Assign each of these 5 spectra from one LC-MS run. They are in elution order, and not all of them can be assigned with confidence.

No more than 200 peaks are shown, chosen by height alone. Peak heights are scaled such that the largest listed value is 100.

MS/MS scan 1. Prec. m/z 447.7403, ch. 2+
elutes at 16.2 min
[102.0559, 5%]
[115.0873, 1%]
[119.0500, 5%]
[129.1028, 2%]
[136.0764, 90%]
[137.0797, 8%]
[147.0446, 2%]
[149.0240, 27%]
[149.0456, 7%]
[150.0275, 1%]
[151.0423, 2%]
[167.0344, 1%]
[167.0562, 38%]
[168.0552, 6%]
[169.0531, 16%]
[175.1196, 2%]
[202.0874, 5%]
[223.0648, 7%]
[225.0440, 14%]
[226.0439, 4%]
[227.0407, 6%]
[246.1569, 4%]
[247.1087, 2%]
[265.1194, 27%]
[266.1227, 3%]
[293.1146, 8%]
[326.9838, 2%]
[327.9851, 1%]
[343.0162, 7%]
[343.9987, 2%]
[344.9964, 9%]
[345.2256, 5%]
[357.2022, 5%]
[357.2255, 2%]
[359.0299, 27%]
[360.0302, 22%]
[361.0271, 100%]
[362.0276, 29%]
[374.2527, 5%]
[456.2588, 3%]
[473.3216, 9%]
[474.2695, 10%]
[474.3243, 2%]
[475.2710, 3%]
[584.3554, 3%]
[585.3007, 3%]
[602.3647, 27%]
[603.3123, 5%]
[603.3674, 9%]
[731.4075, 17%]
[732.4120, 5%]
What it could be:
  YEKELGR | low
  KYEEVAR | very low
The fragments do not clearly separate these candidates.
Matched peaks, taking the likeliest candidate:
102.0559 → imm(E)
136.0764 → imm(Y)
137.0797 → imm(Y)+i
175.1196 → y1
265.1194 → a2
266.1227 → a2+i
293.1146 → b2
345.2256 → y3
357.2022 → y6-H2O^2
456.2588 → y4-H2O
474.2695 → y4
475.2710 → y4+i
584.3554 → y5-H2O
602.3647 → y5
603.3674 → y5+i
731.4075 → y6
732.4120 → y6+i

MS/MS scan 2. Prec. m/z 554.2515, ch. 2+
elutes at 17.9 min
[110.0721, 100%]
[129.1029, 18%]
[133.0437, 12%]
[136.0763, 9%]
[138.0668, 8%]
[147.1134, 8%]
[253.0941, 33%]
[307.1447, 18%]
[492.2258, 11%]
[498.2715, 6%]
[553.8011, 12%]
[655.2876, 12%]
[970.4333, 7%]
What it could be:
  HDTVYGQC[Carbamidomethyl]K | very high
Mods: carbamidomethylation on C8; Protein: Fetuin B (FETUB, F6RRV1); Taxon: Equus caballus
Matched peaks:
110.0721 → imm(H)
129.1029 → y1-H2O
133.0437 → imm(C(cam))
136.0763 → imm(Y)
147.1134 → y1
253.0941 → b2
307.1447 → y2
492.2258 → y4
655.2876 → y5
970.4333 → y8

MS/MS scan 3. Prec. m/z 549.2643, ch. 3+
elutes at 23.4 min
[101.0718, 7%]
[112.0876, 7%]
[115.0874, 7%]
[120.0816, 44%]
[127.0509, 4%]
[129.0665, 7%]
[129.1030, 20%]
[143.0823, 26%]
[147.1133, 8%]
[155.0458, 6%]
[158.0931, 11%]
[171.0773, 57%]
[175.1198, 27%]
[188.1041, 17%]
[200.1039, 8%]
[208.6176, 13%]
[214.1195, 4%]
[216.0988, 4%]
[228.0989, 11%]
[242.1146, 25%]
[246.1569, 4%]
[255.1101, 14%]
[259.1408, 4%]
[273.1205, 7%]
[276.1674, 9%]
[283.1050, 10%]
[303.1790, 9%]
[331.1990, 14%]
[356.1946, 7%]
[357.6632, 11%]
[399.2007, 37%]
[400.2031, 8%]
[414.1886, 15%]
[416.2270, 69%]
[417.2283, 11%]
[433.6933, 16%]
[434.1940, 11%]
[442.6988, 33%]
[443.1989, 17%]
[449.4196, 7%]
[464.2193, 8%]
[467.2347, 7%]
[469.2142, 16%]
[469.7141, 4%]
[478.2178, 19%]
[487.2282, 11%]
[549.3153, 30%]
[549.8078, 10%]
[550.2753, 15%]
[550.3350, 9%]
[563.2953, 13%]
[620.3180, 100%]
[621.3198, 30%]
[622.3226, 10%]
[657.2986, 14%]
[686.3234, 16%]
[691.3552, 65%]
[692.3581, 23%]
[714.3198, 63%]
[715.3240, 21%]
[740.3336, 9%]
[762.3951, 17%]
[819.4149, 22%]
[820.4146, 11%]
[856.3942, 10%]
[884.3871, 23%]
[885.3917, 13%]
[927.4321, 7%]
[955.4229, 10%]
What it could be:
  GERGSP[Oxidation]GGP[Oxidation]GAAGFP[Oxidation]GAR | moderate
Matched peaks:
101.0718 → int. GA-CO
112.0876 → imm(R-NH3)
115.0874 → int. AA-CO
120.0816 → imm(F)
129.0665 → int. GA
143.0823 → int. AA
158.0931 → y1-NH3
171.0773 → int. P[Oxidation]G
175.1198 → y1
200.1039 → y4-NH3^2
208.6176 → y4^2
228.0989 → int. P[Oxidation]GG
242.1146 → int. P[Oxidation]GA
246.1569 → y2
303.1790 → y3
357.6632 → b8^2
399.2007 → y4-NH3
400.2031 → y4-NH3+i
414.1886 → b9^2
416.2270 → y4
417.2283 → y4+i
433.6933 → b10-H2O^2
434.1940 → b10-H2O^2+i
442.6988 → b10^2
443.1989 → b10^2+i
469.2142 → b5-H2O
478.2178 → b11^2
487.2282 → b5
563.2953 → y5
620.3180 → y6
621.3198 → y6+i
622.3226 → y6+2i
657.2986 → b7
686.3234 → a8
691.3552 → y7
692.3581 → y7+i
714.3198 → b8
715.3240 → b8+i
762.3951 → y8
819.4149 → y9
820.4146 → y9+i
856.3942 → a10
884.3871 → b10
885.3917 → b10+i
927.4321 → a11
955.4229 → b11

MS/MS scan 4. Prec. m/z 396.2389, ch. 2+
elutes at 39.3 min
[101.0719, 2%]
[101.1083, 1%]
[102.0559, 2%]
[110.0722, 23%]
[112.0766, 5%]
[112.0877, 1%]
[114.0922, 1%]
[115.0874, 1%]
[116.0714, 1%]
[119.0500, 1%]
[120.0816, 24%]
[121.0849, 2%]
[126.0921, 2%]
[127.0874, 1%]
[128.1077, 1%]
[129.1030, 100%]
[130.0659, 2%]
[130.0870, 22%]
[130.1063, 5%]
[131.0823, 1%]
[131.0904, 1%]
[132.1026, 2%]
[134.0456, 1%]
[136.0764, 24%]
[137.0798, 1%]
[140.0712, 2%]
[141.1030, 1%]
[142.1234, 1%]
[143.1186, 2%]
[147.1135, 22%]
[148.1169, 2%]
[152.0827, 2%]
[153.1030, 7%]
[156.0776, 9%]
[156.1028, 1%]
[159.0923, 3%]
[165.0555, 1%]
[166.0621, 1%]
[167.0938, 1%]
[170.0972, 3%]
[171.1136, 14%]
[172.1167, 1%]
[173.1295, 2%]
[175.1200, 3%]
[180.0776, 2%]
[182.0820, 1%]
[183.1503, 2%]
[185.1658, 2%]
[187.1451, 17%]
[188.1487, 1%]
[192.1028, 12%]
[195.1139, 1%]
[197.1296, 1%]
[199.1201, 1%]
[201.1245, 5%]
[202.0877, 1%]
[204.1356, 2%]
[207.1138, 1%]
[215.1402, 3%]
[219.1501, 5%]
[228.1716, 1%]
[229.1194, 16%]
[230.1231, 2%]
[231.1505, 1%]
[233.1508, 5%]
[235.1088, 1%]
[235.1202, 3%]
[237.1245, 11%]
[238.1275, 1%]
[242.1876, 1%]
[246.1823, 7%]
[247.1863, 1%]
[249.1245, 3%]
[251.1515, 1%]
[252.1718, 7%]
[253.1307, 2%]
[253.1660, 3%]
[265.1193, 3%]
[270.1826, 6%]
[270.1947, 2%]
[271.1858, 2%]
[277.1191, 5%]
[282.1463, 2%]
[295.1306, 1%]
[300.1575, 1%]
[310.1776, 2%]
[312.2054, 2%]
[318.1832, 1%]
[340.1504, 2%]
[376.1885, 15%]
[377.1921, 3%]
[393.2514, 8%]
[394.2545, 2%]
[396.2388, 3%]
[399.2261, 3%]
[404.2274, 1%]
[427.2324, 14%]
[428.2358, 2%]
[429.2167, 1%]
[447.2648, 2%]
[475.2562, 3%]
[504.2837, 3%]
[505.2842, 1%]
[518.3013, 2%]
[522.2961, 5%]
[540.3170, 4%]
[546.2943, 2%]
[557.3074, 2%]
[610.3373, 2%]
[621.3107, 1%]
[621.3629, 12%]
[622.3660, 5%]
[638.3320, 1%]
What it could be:
  AVVEFVK | very high
Mods: none; Protein: Titin (TTN, A0A5F5PKC5); Taxon: Equus caballus
Matched peaks:
101.1083 → imm(K)
102.0559 → imm(E)
120.0816 → imm(F)
121.0849 → imm(F)+i
129.1030 → y1-H2O
130.0870 → y1-NH3
130.1063 → y1-H2O+i
131.0904 → y1-NH3+i
143.1186 → a2
147.1135 → y1
148.1169 → y1+i
153.1030 → b2-H2O
171.1136 → b2
172.1167 → b2+i
228.1716 → y2-H2O
242.1876 → a3
246.1823 → y2
247.1863 → y2+i
252.1718 → b3-H2O
270.1826 → b3
271.1858 → b3+i
376.1885 → int. VEF
377.1921 → int. VEF+i
393.2514 → y3
394.2545 → y3+i
396.2388 → prec^2
399.2261 → b4
475.2562 → int. VVEF
504.2837 → y4-H2O
505.2842 → y4-H2O+i
518.3013 → a5
522.2961 → y4
546.2943 → b5
621.3629 → y5
622.3660 → y5+i

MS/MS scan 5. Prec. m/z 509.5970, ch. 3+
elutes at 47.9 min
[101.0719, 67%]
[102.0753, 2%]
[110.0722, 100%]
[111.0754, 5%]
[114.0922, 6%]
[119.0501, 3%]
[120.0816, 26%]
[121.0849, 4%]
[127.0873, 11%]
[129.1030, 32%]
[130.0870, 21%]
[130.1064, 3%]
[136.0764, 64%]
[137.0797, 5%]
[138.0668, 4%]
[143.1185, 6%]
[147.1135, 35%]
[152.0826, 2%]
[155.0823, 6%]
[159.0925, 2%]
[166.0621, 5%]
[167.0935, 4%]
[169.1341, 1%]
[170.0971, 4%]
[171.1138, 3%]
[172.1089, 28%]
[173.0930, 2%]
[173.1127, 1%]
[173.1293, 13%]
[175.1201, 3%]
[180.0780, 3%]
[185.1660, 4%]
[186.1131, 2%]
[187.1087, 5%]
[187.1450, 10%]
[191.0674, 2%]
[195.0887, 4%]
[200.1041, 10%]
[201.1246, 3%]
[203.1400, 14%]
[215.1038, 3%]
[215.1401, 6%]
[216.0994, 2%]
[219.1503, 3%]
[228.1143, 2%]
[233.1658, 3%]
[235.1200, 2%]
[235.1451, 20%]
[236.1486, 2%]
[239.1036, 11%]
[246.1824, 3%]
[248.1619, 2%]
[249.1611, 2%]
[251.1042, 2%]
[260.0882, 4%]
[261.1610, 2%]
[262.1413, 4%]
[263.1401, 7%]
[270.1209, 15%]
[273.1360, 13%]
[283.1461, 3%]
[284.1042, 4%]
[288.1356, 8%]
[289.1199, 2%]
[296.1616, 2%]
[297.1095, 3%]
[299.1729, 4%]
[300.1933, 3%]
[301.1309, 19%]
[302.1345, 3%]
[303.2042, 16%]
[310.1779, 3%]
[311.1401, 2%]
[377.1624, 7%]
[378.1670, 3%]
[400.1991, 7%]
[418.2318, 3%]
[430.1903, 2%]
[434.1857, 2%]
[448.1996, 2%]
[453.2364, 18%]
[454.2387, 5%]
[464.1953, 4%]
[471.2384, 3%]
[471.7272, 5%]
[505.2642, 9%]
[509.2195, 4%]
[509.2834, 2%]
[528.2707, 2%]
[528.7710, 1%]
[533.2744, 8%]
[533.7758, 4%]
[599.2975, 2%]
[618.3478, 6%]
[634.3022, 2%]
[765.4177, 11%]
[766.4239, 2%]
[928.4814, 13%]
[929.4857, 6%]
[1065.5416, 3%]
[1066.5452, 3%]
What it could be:
  [Carbamidomethyl]-AAVYHYFISDGVK | moderate
Matched peaks:
101.0719 → a1
102.0753 → a1+i
110.0722 → imm(H)
111.0754 → imm(H)+i
120.0816 → imm(F)
121.0849 → imm(F)+i
129.1030 → y1-H2O
130.0870 → y1-NH3
130.1064 → y1-H2O+i
136.0764 → imm(Y)
137.0797 → imm(Y)+i
143.1185 → int. AV-CO
147.1135 → y1
171.1138 → int. AV
172.1089 → a2
173.1127 → a2+i
173.1293 → int. IS-CO
200.1041 → b2
201.1246 → int. IS
233.1658 → int. FI-CO
235.1451 → int. VY-CO
236.1486 → int. VY-CO+i
246.1824 → y2
260.0882 → int. SDG
261.1610 → int. FI
263.1401 → int. VY
273.1360 → int. YH-CO
283.1461 → int. YF-CO
299.1729 → b3
301.1309 → int. YH
302.1345 → int. YH+i
303.2042 → y3
311.1401 → int. YF
400.1991 → int. VYH
418.2318 → y4
448.1996 → int. HYF
464.1953 → int. YHY
471.2384 → int. AVYH
505.2642 → y5
533.2744 → y9^2
533.7758 → y9^2+i
599.2975 → b5
618.3478 → y6
765.4177 → y7
766.4239 → y7+i
928.4814 → y8
929.4857 → y8+i
1065.5416 → y9
1066.5452 → y9+i

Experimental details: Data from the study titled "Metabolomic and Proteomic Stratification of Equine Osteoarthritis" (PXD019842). Sample organism: Equus caballus. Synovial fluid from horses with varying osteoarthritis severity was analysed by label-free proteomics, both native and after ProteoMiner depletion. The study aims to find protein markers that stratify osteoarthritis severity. Sample details: material: synovial fluid; extract: ProteoMiner depleted. The enzyme used for digestion was trypsin. The mass spectrometer was Q Exactive.